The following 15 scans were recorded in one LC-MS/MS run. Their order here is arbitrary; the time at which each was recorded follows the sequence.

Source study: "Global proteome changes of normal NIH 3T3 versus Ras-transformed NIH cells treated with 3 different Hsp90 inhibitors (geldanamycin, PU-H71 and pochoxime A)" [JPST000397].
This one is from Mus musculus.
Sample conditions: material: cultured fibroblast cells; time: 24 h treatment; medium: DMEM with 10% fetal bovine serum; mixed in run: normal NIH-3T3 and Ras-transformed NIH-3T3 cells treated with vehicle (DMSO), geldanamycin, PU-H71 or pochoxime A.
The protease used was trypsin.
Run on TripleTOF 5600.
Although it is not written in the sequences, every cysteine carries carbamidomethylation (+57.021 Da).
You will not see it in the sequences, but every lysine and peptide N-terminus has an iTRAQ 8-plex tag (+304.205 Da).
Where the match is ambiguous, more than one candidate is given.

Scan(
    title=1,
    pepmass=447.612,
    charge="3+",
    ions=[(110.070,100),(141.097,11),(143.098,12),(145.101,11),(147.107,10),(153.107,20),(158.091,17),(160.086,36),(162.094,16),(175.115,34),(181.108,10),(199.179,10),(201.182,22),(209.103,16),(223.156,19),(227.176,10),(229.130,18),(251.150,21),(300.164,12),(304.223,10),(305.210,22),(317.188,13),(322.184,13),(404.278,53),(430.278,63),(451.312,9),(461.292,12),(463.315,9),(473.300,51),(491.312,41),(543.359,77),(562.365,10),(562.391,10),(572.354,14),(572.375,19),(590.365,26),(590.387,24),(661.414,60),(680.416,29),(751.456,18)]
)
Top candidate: VSVAHLLAAR, 99%
Peak annotations: 110.070 immonium H; 158.091 y_1-NH3; 181.108 int AH-CO; 199.179 int LL-CO; 209.103 int AH; 223.156 int HL-CO; 227.176 int LL; 229.130 y_2-NH3; 251.150 int HL; 300.164 y_3-NH3; 305.210 tag ion; 317.188 y_3; 322.184 int AHL; 404.278 b_1; 430.278 y_4; 463.315 a_2; 473.300 b_2-H2O; 491.312 b_2; 543.359 y_5; 562.391 a_3; 572.375 b_3-H2O; 590.387 b_3; 661.414 b_4; 680.416 y_6; 751.456 y_7
RT: 31.8 min

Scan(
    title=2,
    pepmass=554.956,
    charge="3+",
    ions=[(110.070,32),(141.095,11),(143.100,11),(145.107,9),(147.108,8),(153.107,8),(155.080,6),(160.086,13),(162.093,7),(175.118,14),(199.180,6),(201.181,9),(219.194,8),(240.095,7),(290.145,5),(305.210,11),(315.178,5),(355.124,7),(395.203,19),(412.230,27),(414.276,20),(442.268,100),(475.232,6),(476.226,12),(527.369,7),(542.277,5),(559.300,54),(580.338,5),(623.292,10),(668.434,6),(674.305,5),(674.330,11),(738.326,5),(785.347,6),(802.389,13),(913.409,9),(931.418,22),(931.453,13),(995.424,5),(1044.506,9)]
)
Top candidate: HLIEQDFPGM[Oxidation]R, 98%
Peak annotations: 110.070 immonium H; 175.118 y_1; 305.210 tag ion; 315.178 y_3-CH4SO; 412.230 y_4-CH4SO; 414.276 a_1; 442.268 b_1; 476.226 y_4; 559.300 y_5-CH4SO; 623.292 y_5; 668.434 b_3; 738.326 y_6; 931.418 y_8-CH4SO; 995.424 y_8; 1044.506 y_9-CH4SO
RT: 25.4 min

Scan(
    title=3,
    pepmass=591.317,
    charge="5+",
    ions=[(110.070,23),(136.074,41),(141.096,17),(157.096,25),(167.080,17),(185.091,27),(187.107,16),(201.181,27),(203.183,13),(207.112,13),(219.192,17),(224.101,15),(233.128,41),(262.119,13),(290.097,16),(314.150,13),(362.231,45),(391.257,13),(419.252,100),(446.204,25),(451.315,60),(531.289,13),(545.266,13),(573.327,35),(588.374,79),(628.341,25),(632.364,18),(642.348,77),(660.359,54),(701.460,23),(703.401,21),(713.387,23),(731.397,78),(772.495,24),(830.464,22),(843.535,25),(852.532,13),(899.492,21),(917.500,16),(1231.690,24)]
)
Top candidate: GGPGSAVSPYPSFNVSSDVAALHK, 99%
Peak annotations: 110.070 immonium H; 136.074 immonium Y; 157.096 int SP-CO; 167.080 int SP-H2O; 185.091 int SP; 187.107 int VS; 262.119 int FN; 290.097 int SSD; 362.231 b_1; 391.257 a_2; 419.252 b_2; 446.204 int PSFN; 451.315 y_1; 531.289 y_12³⁺; 545.266 int PSFNV; 573.327 b_4; 588.374 y_2; 632.364 a_5; 642.348 b_5-H2O; 660.359 b_5; 701.460 y_3; 703.401 a_6; 713.387 b_6-H2O; 731.397 b_6; 772.495 y_4; 830.464 b_7; 843.535 y_5; 899.492 b_8-H2O; 917.500 b_8; 1231.690 y_9
RT: 38.0 min

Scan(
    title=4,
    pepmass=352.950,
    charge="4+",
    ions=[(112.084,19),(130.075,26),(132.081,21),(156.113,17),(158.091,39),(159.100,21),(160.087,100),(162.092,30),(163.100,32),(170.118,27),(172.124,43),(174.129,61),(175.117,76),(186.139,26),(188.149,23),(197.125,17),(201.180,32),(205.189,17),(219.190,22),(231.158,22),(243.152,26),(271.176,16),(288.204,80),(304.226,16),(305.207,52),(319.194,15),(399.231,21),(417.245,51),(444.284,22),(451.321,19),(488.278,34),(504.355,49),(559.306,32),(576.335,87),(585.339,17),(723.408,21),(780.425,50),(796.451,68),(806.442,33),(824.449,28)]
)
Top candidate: RDFTPAELR, 99%
Peak annotations: 158.091 y_1-NH3; 175.117 y_1; 231.158 b_1²⁺; 271.176 y_2-NH3; 288.204 y_2; 399.231 y_3-H2O; 417.245 y_3; 488.278 y_4; 559.306 b_2-NH3; 576.335 b_2; 585.339 y_5; 723.408 b_3; 796.451 a_4; 806.442 b_4-H2O; 824.449 b_4
RT: 21.7 min

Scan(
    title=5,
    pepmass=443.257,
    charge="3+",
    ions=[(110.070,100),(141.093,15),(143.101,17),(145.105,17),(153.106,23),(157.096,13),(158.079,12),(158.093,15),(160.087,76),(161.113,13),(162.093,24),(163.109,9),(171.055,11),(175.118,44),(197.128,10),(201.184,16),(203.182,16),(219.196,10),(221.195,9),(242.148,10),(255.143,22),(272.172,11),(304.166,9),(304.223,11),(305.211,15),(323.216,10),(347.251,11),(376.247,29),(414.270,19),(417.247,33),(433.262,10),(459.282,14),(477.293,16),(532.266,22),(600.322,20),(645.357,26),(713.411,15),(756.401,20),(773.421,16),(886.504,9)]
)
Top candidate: HLQIDIER, 99%
Peak annotations: 110.070 immonium H; 158.093 y_1-NH3; 175.118 y_1; 304.166 y_2; 414.270 a_1; 417.247 y_3; 532.266 y_4; 645.357 y_5; 756.401 y_6-NH3; 773.421 y_6; 886.504 y_7
RT: 23.1 min

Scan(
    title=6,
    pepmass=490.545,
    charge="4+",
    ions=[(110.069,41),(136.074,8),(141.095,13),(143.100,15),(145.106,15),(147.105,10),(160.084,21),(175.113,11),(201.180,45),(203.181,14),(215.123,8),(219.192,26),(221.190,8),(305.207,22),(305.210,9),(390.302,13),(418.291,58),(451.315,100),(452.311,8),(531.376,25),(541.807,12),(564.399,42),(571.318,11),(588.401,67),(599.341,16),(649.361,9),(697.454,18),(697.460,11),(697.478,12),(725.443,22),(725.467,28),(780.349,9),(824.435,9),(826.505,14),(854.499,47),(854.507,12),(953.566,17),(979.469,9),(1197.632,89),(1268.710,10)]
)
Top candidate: LLGHEVEDVVIK, 99%
Peak annotations: 110.069 immonium H; 305.210 tag ion; 390.302 a_1; 418.291 b_1; 451.315 y_1; 531.376 b_2; 541.807 b_7²⁺; 564.399 y_2; 588.401 b_3; 826.505 a_5; 854.507 b_5; 953.566 b_6; 1197.632 b_8
RT: 36.6 min

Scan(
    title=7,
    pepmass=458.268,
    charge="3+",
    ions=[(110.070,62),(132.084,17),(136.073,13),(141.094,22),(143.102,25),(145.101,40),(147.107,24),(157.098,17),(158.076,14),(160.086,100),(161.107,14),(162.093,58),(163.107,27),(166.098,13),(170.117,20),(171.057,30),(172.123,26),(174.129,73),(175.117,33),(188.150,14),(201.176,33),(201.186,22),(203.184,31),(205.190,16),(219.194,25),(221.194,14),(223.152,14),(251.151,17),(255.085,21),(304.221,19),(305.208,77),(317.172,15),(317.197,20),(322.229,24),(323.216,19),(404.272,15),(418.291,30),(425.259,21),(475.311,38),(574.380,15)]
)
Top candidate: LGVTCIHIR, 98%
Peak annotations: 110.070 immonium H; 175.117 y_1; 305.208 tag ion; 418.291 b_1; 425.259 y_3; 475.311 b_2; 574.380 b_3
RT: 28.8 min

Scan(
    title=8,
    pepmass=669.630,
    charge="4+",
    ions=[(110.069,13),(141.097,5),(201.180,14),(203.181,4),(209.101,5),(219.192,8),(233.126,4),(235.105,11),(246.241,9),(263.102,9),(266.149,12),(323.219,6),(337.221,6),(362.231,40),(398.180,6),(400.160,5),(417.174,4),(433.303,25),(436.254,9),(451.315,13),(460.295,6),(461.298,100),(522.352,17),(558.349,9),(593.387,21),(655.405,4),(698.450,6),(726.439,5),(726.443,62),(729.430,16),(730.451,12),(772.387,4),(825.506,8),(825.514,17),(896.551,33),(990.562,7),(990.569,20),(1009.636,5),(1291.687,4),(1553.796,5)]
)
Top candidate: GVPPAVALLDFATEPYHAAK, 99%
Peak annotations: 110.069 immonium H; 209.101 int HA; 235.105 int DF-CO; 263.102 int DF; 266.149 int PPA; 362.231 b_1; 398.180 int PYH; 433.303 a_2; 436.254 int PPAVA; 451.315 y_1; 461.298 b_2; 522.352 y_2; 558.349 b_3; 593.387 y_3; 655.405 b_4; 698.450 a_5; 726.443 b_5; 730.451 y_4; 825.514 b_6; 896.551 b_7; 990.569 y_6; 1009.636 b_8; 1291.687 y_9; 1553.796 y_11
RT: 50.7 min

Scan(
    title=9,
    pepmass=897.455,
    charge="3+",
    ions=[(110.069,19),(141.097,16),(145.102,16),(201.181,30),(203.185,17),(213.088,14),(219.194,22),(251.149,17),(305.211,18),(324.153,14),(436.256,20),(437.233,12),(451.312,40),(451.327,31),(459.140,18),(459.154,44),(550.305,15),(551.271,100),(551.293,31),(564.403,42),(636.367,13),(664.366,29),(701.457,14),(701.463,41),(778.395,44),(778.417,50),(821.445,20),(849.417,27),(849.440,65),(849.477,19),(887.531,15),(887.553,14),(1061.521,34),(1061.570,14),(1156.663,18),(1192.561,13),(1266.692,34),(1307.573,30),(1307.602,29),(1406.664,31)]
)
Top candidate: MDINAPDMDVQGPDWHLK, 99%
Peak annotations: 110.069 immonium H; 213.088 int PD; 251.149 int HL; 305.211 tag ion; 436.256 b_1; 437.233 int WHL; 451.312 y_1; 459.154 int PDMD; 550.305 y_6²⁺; 551.271 b_2; 564.403 y_2; 636.367 a_3; 664.366 b_3; 701.463 y_3; 778.417 b_4; 821.445 a_5; 849.440 b_5; 887.531 y_4; 1061.521 b_7; 1156.663 y_7; 1192.561 b_8; 1266.692 y_8-H2O; 1307.602 b_9; 1406.664 b_10
RT: 39.1 min

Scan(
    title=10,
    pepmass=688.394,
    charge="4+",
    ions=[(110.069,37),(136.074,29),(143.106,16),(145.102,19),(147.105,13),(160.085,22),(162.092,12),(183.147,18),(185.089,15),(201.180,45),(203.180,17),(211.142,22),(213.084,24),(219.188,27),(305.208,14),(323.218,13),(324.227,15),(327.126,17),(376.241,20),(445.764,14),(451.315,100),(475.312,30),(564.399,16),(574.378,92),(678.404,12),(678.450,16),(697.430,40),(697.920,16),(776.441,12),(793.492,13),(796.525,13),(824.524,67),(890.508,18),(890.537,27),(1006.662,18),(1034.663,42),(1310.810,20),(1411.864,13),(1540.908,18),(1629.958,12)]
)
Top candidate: AVVLHPLLYTFASGSPDNIK, 99%
Peak annotations: 110.069 immonium H; 136.074 immonium Y; 183.147 int PL-CO; 211.142 int PL; 213.084 int PD; 324.227 int PLL; 327.126 int PDN; 445.764 y_5²⁺; 451.315 y_1; 475.312 b_2; 564.399 y_2; 574.378 b_3; 678.450 y_3; 697.430 b_10-H2O²⁺; 776.441 y_4-NH3; 824.524 b_5; 1006.662 a_7; 1034.663 b_7; 1310.810 b_9; 1411.864 b_10; 1540.908 b_11-H2O; 1629.958 b_12
RT: 44.6 min

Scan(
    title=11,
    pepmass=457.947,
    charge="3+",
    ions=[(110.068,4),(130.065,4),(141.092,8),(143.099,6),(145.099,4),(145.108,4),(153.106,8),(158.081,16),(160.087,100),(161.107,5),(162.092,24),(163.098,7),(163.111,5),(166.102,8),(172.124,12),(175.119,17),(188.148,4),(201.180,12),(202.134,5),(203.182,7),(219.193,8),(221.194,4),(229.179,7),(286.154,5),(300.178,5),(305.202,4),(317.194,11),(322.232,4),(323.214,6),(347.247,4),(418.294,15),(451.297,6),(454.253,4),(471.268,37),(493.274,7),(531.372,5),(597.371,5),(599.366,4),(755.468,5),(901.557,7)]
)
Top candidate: LLVRDPAQR, 95%
Peak annotations: 175.119 y_1; 286.154 y_2-NH3; 418.294 b_1; 451.297 b_5²⁺; 471.268 y_4; 531.372 b_2; 599.366 b_8²⁺
RT: 19.6 min

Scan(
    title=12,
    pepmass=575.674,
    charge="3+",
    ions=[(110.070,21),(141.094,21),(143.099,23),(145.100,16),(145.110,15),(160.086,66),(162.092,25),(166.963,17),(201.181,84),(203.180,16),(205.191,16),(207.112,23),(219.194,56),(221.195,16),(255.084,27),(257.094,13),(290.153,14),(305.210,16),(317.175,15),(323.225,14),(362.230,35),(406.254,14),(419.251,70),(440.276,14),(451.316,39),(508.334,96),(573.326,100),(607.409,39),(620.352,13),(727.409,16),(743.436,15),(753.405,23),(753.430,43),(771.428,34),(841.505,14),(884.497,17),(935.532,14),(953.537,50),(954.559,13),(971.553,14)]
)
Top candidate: GGPGPTLSFVGK, 99%
Peak annotations: 305.210 tag ion; 362.230 b_1; 419.251 b_2; 451.316 y_1; 508.334 y_2; 573.326 b_4; 607.409 y_3; 743.436 a_6; 753.430 b_6-H2O; 771.428 b_6; 841.505 y_5; 884.497 b_7; 953.537 b_8-H2O; 971.553 b_8
RT: 31.5 min

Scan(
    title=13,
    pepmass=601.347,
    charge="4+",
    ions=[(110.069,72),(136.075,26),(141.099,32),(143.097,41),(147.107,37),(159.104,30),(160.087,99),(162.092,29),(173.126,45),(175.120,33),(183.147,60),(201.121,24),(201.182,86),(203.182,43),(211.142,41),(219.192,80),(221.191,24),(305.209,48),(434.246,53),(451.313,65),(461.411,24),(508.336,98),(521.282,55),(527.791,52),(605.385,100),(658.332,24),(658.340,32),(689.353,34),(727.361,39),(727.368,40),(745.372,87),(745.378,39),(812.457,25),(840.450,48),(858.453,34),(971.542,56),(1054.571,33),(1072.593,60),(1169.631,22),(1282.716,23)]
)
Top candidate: ESHSILTPLVSLDTPGK, 99%
Peak annotations: 110.069 immonium H; 173.126 int SI-CO; 183.147 int PL-CO; 201.121 int SI; 211.142 int PL; 305.209 tag ion; 434.246 b_1; 451.313 y_1; 508.336 y_2; 521.282 b_2; 527.791 b_7-H2O²⁺; 605.385 y_3; 658.340 b_3; 727.368 b_4-H2O; 745.378 b_4; 840.450 b_5-H2O; 858.453 b_5; 971.542 b_6; 1054.571 b_7-H2O; 1072.593 b_7; 1169.631 b_8; 1282.716 b_9
RT: 37.8 min

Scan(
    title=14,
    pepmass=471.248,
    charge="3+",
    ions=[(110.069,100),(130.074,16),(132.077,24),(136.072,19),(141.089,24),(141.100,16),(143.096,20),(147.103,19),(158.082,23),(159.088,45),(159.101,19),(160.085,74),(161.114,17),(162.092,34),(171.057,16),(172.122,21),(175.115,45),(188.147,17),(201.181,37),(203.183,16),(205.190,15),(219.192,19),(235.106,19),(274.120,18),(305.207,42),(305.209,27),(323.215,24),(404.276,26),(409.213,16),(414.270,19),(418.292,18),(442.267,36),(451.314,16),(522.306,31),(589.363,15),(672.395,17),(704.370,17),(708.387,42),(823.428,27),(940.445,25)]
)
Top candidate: HFDWLYAR, 98%
Peak annotations: 110.069 immonium H; 442.267 b_1; 522.306 y_4; 704.370 b_3; 708.387 y_5
RT: 34.2 min

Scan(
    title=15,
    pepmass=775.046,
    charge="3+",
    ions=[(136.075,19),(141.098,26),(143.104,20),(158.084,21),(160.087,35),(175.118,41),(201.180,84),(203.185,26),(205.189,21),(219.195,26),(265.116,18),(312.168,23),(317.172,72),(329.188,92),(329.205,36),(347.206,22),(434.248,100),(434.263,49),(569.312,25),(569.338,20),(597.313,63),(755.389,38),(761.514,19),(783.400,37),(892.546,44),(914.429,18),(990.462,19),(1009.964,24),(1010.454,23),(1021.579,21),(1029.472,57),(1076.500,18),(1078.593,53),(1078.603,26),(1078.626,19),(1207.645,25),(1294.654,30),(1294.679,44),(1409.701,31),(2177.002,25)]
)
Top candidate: EYWMDSEGEMKPGR, 99%
Peak annotations: 136.075 immonium Y; 175.118 y_1; 312.168 y_3-NH3; 329.188 y_3; 434.248 b_1; 569.312 a_2; 597.313 b_2; 755.389 a_3; 783.400 b_3; 892.546 y_5; 914.429 b_4; 1021.579 y_6; 1029.472 b_5; 1078.603 y_7; 1207.645 y_8; 1294.679 y_9; 1409.701 y_10
RT: 30.1 min